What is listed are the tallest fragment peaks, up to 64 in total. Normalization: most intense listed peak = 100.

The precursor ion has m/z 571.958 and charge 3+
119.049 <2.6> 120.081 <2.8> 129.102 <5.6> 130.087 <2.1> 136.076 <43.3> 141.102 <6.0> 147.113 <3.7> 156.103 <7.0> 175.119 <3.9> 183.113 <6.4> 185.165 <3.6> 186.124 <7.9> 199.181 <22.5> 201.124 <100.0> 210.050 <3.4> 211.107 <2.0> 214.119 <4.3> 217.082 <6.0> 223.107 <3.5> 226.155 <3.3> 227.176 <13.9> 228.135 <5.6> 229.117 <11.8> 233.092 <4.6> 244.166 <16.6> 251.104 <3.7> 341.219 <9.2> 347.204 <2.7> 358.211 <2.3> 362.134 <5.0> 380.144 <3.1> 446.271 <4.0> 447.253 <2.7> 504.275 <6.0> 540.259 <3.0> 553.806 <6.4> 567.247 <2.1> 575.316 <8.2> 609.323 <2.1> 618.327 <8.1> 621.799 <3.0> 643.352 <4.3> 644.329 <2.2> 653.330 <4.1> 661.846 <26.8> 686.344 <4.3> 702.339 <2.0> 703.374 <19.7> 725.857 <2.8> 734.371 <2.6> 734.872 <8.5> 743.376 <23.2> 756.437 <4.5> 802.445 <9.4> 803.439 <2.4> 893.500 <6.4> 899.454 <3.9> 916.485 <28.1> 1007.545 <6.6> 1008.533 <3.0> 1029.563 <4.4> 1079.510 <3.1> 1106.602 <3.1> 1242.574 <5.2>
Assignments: 147.113 y1 +K, 244.166 y2 +P, 358.211 y3 +N, 643.352 y5 +RE, 756.437 y6 +I, 893.500 y7 +H, 447.253 y7^2, 1007.545 y8 +N, 504.275 y8^2, 1106.602 y9 +V, 553.806 y9^2, 618.327 y10^2 +E, 661.846 y11^2 +S, 743.376 y12^2 +Y, 229.117 b2 +DI, 129.102 y1-H2O, 130.087 y1-NH3, 226.155 y2-H2O, 609.323 y10-H2O^2, 653.330 y11-NH3^2, 734.371 y12-H2O^2, 734.872 y12-NH3^2, 211.107 b2-H2O, 201.124 a2, 186.124 internal-VN-CO, 214.119 internal-VN, 217.082 internal-SE, 223.107 internal-YS-CO, 233.092 internal-YS-H2O, 251.104 internal-YS, 362.134 internal-YSE-H2O, 380.144 internal-YSE, 136.076 Imm-Y
Proposed peptides:
1. DIYSEVNHIRENPK, secure, 99%
Modifications: none
Elemental formula: C74H116N22O25
From protein: Nematode cuticle collagen N-terminal domain-containing protein (col-95, Q86MP1)
Protein positions: 59-72
Observed mass: 1712.852 Da
Residues the ladder does not order: D1-I2, R10-E11
Probably co-isolated: ILNVQEVTAR [z=2] - 175.119 y1, 227.176 b2, 341.219 b3, 347.204 y3, 446.271 y4, 575.316 y5, 703.374 y6, 802.445 y7, 916.485 y8, 1029.563 y9

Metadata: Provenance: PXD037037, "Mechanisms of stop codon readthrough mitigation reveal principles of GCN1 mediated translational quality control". The study's record names Caenorhabditis elegans and Homo sapiens. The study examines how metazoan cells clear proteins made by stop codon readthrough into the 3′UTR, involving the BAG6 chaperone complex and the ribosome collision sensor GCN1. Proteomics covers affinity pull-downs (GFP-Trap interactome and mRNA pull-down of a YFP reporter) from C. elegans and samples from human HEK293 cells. The peptides come from proteins digested with trypsin. Acquired on Q Exactive HF with HCD.